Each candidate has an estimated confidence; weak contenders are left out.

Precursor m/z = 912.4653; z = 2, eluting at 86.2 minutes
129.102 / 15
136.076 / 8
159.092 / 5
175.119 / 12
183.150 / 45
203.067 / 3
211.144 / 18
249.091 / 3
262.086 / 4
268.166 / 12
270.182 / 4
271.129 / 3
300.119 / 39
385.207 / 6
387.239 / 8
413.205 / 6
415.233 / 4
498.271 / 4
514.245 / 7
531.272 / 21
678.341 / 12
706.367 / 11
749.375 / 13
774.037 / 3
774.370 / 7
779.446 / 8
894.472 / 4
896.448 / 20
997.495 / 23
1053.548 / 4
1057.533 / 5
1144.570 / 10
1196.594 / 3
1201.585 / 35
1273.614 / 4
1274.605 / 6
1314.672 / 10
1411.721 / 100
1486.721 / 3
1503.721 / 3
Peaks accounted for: 175.119 is y1; 531.272 is y4; 678.341 is y5; 749.375 is y6; 896.448 is y7; 997.495 is y8; 1144.570 is y9; 1201.585 is y10; 1314.672 is y11; 1411.721 is y12; 706.367 is y12²⁺; 203.067 is b2; 300.119 is b3; 413.205 is b4; 514.245 is y4-NH3; 1057.533 is b10-H2O; 385.207 is a4; 183.150 is int(PI-CO); 211.144 is int(PI); 268.166 is int(PLG); 415.233 is int(PLGF)
Rank 1: SDPIPLGFTFAFPC(cam)VR
Conf.: 0.99
PTMs: carbamidomethylation on C14
Molecular formula: C86H126N20O22S
Calculated monoisotopic mass: 1822.9076 Da
Mass error: +4.6 ppm
Matched intensity: 80%
Bond coverage: 12 of 15
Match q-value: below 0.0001
Protein: Phosphotransferase (DPMN_066705, A0A9D3YWT8)
Residues: 204-219
Species: Dreissena polymorpha
Measured neutral mass: 1822.916 Da

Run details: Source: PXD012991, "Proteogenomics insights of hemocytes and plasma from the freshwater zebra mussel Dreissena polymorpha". Sample species: Dreissena polymorpha. Proteins were proteolysed with trypsin. The instrument in this experiment was Q Exactive.